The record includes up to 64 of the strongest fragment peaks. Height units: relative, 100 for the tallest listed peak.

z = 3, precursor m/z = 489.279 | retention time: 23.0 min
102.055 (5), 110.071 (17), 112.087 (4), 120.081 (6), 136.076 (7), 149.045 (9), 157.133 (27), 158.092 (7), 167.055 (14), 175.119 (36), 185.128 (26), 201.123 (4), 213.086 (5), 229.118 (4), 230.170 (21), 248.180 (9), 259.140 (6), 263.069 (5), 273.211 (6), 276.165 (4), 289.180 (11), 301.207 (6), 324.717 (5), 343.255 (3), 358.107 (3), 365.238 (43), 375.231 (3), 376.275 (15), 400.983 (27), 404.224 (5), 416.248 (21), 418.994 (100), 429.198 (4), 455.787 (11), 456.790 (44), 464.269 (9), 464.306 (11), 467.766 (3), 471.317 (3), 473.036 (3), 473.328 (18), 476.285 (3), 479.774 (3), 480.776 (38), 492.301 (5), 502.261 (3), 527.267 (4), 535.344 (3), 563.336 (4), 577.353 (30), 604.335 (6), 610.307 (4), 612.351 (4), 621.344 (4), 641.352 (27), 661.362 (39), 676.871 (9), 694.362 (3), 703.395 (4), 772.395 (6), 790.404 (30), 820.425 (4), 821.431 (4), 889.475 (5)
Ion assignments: {"y1": 175.12, "y2": 276.17, "y3": 404.22, "y5": 604.34, "y6": 661.36, "y7": 790.40, "y8": 889.48, "b1": 343.26, "b3": 577.35, "y1-NH3": 158.09, "y2-NH3": 259.14, "y7-H2O": 772.40, "Imm-E": 102.06, "Imm-R-NH3": 112.09, "Imm-Y": 136.08, "whole tag": 230.17}
Shortlist: {"(+229.16)-LAYVEGSLQTR": "high, 99%"}
Mods: a TMT 6/10/11-plex tag on the N-terminus; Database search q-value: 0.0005; Source protein: Single-stranded DNA-binding protein (DQK91_13305, A0A6P1ZJ08); Species: Oceanidesulfovibrio marinus

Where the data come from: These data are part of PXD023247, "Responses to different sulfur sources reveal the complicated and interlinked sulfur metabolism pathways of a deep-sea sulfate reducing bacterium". The specimen is from Oceanidesulfovibrio marinus. Recorded for this sample: run type: fraction series; strain: CS1; material: cells. The enzyme used for digestion was trypsin. The spectra come from Q Exactive Plus, and fragmentation was by HCD.